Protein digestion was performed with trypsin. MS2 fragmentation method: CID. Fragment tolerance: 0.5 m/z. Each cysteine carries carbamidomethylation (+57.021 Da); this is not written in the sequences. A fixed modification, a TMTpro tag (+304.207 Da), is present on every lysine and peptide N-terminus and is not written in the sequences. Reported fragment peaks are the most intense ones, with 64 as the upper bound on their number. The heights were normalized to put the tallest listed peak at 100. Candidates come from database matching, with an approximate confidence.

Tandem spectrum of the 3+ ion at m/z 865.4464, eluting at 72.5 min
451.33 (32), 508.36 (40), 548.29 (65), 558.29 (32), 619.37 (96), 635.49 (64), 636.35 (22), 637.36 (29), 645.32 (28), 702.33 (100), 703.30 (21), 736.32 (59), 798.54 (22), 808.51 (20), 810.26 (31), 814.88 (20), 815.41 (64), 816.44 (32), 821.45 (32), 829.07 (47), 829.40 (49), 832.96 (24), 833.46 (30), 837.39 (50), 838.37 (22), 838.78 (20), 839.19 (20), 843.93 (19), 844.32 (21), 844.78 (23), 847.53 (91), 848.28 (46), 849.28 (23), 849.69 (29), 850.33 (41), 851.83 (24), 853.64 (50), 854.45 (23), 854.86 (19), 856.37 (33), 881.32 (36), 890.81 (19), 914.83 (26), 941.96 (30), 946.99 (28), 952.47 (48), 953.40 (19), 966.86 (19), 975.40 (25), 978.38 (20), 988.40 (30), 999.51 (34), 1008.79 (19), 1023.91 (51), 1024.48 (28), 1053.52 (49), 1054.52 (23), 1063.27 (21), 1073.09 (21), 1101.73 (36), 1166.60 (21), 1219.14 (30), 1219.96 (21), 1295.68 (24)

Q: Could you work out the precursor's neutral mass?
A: 2593.317 Da; that is (m/z − 1.00728) times 3.

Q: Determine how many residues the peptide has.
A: It contains 22 residues.

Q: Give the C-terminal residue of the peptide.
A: The residue is arginine (R).

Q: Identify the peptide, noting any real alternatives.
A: QDAPPWGSGVELTHLGSPSAQR
Estimated confidence: 99%

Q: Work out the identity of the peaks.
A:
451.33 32 ?
508.36 40 ?
548.29 65 b2
558.29 32 y5
619.37 96 b3
635.49 64 ?
636.35 22 ?
637.36 29 ?
645.32 28 y6
702.33 100 y7
703.30 21 y7 isotope
736.32 59 ?
798.54 22 y16++
808.51 20 ?
810.26 31 ?
814.88 20 ?
815.41 64 y8
816.44 32 y8 isotope
821.45 32 ?
829.07 47 ?
829.40 49 ?
832.96 24 ?
833.46 30 ?
837.39 50 ?
838.37 22 ?
838.78 20 ?
839.19 20 ?
843.93 19 ?
844.32 21 ?
844.78 23 ?
847.53 91 ?
848.28 46 ?
849.28 23 ?
849.69 29 ?
850.33 41 ?
851.83 24 ?
853.64 50 ?
854.45 23 ?
854.86 19 ?
856.37 33 ?
881.32 36 ?
890.81 19 ?
914.83 26 ?
941.96 30 ?
946.99 28 b15++
952.47 48 y9
953.40 19 y9 isotope
966.86 19 ?
975.40 25 b16++
978.38 20 ?
988.40 30 y19++
999.51 34 b6
1008.79 19 ?
1023.91 51 y20++
1024.48 28 ?
1053.52 49 y10
1054.52 23 y10 isotope
1063.27 21 ?
1073.09 21 ?
1101.73 36 ?
1166.60 21 y11
1219.14 30 ?
1219.96 21 ?
1295.68 24 y12

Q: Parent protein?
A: PH and SEC7 domain-containing protein 4 (PSD4, Q8NDX1), residues 102 to 123.

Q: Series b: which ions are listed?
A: b2, b3, b6, b15 and b16.

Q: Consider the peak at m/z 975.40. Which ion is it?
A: Ion: b16++. m/z: 975.40. Corresponds to the first 16 residues (QDAPPWGSGVELTHLG), charge 2+.